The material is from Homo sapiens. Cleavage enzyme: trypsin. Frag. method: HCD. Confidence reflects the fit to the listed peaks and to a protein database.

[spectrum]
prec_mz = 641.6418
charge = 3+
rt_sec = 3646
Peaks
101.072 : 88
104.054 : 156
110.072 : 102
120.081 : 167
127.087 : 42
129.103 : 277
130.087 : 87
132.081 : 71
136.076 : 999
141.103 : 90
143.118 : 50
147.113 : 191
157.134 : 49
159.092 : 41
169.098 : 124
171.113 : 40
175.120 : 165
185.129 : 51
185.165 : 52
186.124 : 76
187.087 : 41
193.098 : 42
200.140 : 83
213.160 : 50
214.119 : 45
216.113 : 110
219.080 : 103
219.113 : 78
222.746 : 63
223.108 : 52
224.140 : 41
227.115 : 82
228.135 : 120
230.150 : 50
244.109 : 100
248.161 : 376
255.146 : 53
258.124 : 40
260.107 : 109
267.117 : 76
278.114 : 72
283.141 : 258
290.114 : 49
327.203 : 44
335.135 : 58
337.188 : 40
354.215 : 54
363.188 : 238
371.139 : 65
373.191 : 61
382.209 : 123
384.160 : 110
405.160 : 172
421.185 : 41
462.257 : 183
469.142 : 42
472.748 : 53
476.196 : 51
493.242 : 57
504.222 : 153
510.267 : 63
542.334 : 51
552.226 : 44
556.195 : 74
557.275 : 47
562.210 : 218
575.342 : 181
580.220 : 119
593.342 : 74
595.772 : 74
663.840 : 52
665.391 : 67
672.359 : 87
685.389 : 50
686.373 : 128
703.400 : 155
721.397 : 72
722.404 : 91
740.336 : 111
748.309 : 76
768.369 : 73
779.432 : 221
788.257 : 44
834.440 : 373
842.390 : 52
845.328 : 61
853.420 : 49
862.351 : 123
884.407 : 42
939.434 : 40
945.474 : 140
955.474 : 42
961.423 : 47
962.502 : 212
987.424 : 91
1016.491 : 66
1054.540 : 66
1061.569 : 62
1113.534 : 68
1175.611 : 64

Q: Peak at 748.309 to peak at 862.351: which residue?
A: Measured gap 114.042 versus residue mass 114.043: a match to asparagine (N).

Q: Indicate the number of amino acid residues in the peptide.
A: 19 amino acid residues.

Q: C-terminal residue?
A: Lysine, i.e. K.

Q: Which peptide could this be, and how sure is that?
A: GGYGGGMPANVQMQLVDTK (confidence 0.99)

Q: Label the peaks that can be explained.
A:
136.076 → Imm-Y
248.161 → y2
834.440 → y7
129.103 → y1-H2O
283.141 → int(PAN)
363.188 → y3
562.210 → b7-H2O
962.502 → y8
147.113 → y1
462.257 → y4
575.342 → y5
104.054 → Imm-M
703.400 → y6
945.474 → y8-NH3
686.373 → y6-NH3
169.098 → int(PA)
382.209 → int(PANV)
862.351 → b10
228.135 → int(VQ)
580.220 → b7
260.107 → int(QM)
141.103 → int(PA-CO)
101.072 → Imm-Q
130.087 → y1-NH3
672.359 → y12++
200.140 → int(VQ-CO)
748.309 → b9
186.124 → int(NV-CO)
278.114 → b3
1175.611 → y10
510.267 → int(PANVQ)
1061.569 → y9
373.191 → int(MQL)
845.328 → b10-NH3
335.135 → b4
472.748 → y8-H2O++
185.165 → int(LV-CO)
663.840 → y12-NH3++
230.150 → y2-H2O
213.160 → int(LV)
685.389 → y6-H2O
961.423 → b11
214.119 → int(NV)
552.226 → a7

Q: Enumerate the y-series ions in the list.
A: y1, y2, y3, y4, y5, y6, y7, y8, y9, y10 and y12.

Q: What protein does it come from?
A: CDC42 small effector protein 2 (CDC42SE2, Q9NRR3), residues 64 to 82.